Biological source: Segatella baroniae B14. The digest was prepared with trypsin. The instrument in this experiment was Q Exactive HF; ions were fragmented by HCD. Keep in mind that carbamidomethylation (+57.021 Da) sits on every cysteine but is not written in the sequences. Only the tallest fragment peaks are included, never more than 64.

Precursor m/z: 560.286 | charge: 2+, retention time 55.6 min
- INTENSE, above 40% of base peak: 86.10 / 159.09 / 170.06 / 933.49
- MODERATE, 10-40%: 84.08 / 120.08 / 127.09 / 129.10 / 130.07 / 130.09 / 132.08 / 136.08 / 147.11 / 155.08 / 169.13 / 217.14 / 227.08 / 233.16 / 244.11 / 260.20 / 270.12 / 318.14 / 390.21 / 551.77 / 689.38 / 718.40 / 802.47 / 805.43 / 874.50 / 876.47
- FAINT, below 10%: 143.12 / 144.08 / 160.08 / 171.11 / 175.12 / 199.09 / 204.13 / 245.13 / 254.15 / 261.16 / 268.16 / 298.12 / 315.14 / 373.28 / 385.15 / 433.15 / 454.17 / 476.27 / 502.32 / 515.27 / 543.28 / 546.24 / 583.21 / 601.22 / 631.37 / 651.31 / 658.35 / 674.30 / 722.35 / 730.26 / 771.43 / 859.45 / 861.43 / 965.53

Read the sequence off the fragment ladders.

Precursor at m/z 560.286 and 2+, hence neutral mass 1118.557 Da.

Beginning at water plus a proton (19.018), read the y ions from the C-terminus:
y1 147.11: +128.09 = K
y2 260.20: +113.09 = L/I
y3 373.28: +113.08 = L/I
y4 502.32: +129.04 = E
y5 631.37: +129.05 = E
y6 718.40: +87.03 = S
y7 805.43: +87.03 = S
y8 876.47: +71.04 = A
y9 933.49: +57.02 = G
Step from the final y ion to the whole peptide (MH+): 186.07 = W

For the b series, read from the N-terminus and start from a proton (1.007):
b2 244.11: +243.10 = a gap consistent with D + K, or D + Q, or E + N, or G + W
b3 315.14: +71.03 = A

Peptide match WGASSEELLK; calc. mass 1118.561 Da. The masses do not tell L from I, so that choice is not read from the ladders.

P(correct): 99%
Identified fragments: 84.08 (immonium K-NH3), 86.10 (immonium L/I), 129.10 (y1-H2O+), 130.09 (y1-NH3+), 147.11 (y1+), 159.09 (immonium W), 244.11 (b2+), 260.20 (y2+), 315.14 (b3+), 373.28 (y3+), 433.15 (internal SSEE), 502.32 (y4+), 551.77 (precursor-NH3++), 631.37 (y5+), 718.40 (y6+), 805.43 (y7+), 876.47 (y8+), 933.49 (y9+)
Looks chimeric with: GPYINVSLEK, 2+, precursor 560.31. Ions: 155.08 (b2+), 318.14 (b3+), 476.27 (y4+), 689.38 (y6+), 802.47 (y7+), 965.53 (y8+)